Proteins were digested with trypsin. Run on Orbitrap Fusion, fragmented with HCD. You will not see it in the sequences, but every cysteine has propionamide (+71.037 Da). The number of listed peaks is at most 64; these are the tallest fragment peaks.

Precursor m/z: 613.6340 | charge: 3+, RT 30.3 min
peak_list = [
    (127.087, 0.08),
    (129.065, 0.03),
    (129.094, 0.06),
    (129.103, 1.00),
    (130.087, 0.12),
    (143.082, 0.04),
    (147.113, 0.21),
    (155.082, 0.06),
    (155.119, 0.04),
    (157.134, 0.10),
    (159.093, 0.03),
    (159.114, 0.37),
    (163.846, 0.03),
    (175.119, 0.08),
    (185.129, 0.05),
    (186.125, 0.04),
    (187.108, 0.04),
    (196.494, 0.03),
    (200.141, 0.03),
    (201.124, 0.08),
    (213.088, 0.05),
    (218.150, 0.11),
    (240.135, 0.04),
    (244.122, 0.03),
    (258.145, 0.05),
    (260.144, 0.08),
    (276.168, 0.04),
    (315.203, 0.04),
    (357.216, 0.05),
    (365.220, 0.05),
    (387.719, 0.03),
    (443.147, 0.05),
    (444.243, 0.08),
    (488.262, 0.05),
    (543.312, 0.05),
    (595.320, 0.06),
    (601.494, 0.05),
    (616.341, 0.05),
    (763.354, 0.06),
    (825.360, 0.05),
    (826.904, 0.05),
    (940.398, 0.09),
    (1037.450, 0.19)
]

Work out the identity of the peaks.
147.113 y1, 218.150 y2, 365.220 y3, 595.320 y5, 825.360 y7, 940.398 y8, 1037.450 y9, 826.904 y14++, 187.108 b2, 315.203 b3, 444.243 b4, 543.312 b5, 129.103 y1-H2O, 130.087 y1-NH3, 200.141 y2-H2O, 201.124 y2-NH3, 159.114 a2, 213.088 internal PD, 240.135 internal KE-H2O, 258.145 internal KE, 260.144 internal MK, 357.216 internal VKE

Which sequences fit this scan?
SVKEVMKPDDDETFAK [0.99]

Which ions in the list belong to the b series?
b2, b3, b4 and b5.

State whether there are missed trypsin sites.
No cut occurred after K3, so the count is 1.

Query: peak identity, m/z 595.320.
m/z 595.320 corresponds to y5, i.e. the last 5 residues (ETFAK), charge 1+.